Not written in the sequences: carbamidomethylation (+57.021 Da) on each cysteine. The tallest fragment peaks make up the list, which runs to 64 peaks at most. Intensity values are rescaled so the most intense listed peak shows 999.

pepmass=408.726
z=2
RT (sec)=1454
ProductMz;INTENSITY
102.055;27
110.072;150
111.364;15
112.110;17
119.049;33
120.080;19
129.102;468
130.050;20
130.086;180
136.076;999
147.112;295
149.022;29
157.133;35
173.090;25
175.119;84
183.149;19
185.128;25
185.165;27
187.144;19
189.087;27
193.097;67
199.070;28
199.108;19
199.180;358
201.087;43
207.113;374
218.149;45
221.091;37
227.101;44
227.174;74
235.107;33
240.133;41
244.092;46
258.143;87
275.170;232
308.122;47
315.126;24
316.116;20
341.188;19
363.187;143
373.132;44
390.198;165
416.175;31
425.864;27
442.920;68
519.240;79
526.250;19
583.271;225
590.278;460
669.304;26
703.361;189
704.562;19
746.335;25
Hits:
#1 ILAEDGAK (0.75)
#2 LLAEDQK (0.20)
The fragments do not clearly separate these candidates.
Fragment matches (top candidate):
- imm. E, 102.055
- y1-H2O, 129.102
- y1-NH3, 130.086
- y1, 147.112
- a2, 199.180
- y2, 218.149
- b2, 227.174
- internal DGA, 244.092
- y3-NH3, 258.143
- y3, 275.170
- internal AED, 316.116
- internal AEDG, 373.132
- y4, 390.198
- y5, 519.240
- y6, 590.278
- y7, 703.361
Probable second peptide in the scan: AYGYSEK, 2+, precursor 409.19. Ions: b2 235.107, y3 363.187, y4 526.250, y5 583.271, y6 746.335

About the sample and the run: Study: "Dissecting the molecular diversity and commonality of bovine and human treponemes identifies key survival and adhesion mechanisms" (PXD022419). Sample details: material: cell pellet. The digestion used trypsin. The instrument used was Q Exactive.